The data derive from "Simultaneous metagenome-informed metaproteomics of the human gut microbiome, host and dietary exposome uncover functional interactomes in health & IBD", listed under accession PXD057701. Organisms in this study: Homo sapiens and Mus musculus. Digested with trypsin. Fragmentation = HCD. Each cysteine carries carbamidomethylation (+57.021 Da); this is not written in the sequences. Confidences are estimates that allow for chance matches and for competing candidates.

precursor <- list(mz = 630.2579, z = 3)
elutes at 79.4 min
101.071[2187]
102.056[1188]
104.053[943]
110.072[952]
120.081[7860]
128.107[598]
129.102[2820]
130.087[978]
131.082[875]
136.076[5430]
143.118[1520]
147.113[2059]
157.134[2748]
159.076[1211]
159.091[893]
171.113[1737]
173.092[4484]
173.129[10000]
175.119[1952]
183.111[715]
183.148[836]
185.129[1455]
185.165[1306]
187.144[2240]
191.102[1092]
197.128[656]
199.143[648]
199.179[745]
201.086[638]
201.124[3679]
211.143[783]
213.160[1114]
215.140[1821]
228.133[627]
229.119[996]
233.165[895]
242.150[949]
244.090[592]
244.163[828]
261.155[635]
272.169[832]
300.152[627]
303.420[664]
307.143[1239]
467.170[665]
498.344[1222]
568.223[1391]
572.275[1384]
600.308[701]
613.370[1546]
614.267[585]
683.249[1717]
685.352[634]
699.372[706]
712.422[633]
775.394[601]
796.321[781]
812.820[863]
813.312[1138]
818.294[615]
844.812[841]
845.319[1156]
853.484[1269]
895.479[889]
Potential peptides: {"TVM(ox)DDFAQFLDTCCK with a sodium ion in place of a proton (+21.982 Da) (unlocalised)": "highly likely"}
Protein: Albumin (Alb, P07724) | Position in protein: 570-584 | Neutral mass: 1887.752 Da
Matched peaks:
mz,ion
101.07,Q immonium
104.05,M immonium
120.08,F immonium
129.10,y(1)-H2O
130.09,y(1)-NH3
147.11,y(1)
173.13,a(2)
183.11,b(2)-H2O
201.12,b(2)
307.14,y(2)
467.17,y(3)
568.22,y(4)
683.25,y(5)
812.82,y(13)-CH4SO++
818.29,b(7)
844.81,y(13)++
845.32,y(13)++ iso1